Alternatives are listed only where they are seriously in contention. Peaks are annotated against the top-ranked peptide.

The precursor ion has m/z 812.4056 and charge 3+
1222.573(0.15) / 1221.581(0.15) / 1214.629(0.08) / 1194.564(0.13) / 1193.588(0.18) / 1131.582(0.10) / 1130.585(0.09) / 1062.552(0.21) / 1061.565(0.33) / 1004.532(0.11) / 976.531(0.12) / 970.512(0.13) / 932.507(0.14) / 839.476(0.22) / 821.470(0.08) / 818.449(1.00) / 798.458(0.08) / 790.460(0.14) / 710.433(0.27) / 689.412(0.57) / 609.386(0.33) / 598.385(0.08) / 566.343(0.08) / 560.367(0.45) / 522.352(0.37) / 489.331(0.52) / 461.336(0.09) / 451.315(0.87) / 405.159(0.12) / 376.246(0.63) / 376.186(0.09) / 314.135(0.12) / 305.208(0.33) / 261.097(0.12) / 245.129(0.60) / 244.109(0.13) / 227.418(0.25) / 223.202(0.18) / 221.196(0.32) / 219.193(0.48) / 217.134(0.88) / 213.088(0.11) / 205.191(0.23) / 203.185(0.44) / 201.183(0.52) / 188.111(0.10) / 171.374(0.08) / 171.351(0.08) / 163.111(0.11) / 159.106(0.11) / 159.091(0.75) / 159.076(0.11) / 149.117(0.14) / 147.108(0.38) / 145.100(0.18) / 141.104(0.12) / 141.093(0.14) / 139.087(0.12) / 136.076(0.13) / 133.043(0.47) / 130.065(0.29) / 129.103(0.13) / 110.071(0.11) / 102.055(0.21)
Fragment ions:
ion	m/z
y1	451.315
y2	522.352
y3	609.386
y4	710.433
y5	839.476
y6	970.512
y8	1214.629
b1	376.246
b2	489.331
b3	560.367
b4	689.412
b5	818.449
b6	1004.532
b7	1061.565
b8	1221.581
y5-H2O	821.470
a2	461.336
a5	790.460
a6	976.531
a8	1193.588
internal SA	159.076
internal PF-CO	217.134
internal WG	244.109
internal PF	245.129
internal C(cam)PF	405.159
Imm-E	102.055
Imm-C(cam)	133.043
Imm-W	159.091
Hits: {"(itraq8)-ALAEEWGC(cam)PFMETSAK(itraq8)": 0.99}
Modified residues: an iTRAQ 8-plex tag on the N-terminus, carbamidomethylation on C8 and an iTRAQ 8-plex tag on K16
Theoretical neutral mass: 2434.2122 Da
Mass error: -7.1 ppm
Share of listed intensity explained: 61%
Cleavages seen: 14 of 15
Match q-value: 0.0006

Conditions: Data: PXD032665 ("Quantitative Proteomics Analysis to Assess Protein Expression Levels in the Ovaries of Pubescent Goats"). The biological source of the sample is Capra hircus. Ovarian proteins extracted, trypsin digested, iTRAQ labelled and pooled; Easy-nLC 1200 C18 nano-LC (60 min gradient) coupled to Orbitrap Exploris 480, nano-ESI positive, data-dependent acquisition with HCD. Sample details: strain: Anhui white goat; material: ovary; itraq mix: prepubertal and pubertal ovaries. Proteins were cut into peptides with trypsin.